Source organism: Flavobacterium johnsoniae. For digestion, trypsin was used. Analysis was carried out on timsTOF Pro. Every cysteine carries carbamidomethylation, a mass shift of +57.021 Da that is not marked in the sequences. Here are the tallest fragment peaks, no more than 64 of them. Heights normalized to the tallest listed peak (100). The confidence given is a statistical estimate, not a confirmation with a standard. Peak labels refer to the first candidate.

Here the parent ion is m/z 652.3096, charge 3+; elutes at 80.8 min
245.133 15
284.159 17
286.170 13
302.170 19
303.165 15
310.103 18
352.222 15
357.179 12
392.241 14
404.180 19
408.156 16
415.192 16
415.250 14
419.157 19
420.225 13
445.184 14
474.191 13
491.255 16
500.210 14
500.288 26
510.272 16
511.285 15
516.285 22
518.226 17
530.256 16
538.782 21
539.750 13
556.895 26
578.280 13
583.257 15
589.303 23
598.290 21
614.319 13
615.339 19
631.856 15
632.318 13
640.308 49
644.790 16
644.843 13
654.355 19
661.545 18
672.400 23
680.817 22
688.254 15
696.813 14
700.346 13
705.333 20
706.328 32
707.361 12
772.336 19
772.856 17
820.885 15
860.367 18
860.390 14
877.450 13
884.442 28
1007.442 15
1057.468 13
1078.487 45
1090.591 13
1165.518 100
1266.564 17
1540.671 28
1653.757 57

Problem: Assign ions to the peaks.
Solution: 700.346: y6; 860.367: y7 +C; 1007.442: y8 +F; 1078.487: y9 +A; 539.750: y9++; 1165.518: y10 +S; 583.257: y10++; 705.333: y12++ +MI; 1540.671: y13 +M; 1653.757: y14 +L; 302.170: b3 +STL; 415.250: b4 +L; 877.450: b8; 696.813: y12-NH3++; 284.159: b3-H2O

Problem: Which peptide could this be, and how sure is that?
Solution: STLLMMISAFCGHDLMK
Certainty: secure, 99%

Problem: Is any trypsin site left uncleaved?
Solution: Count: 0.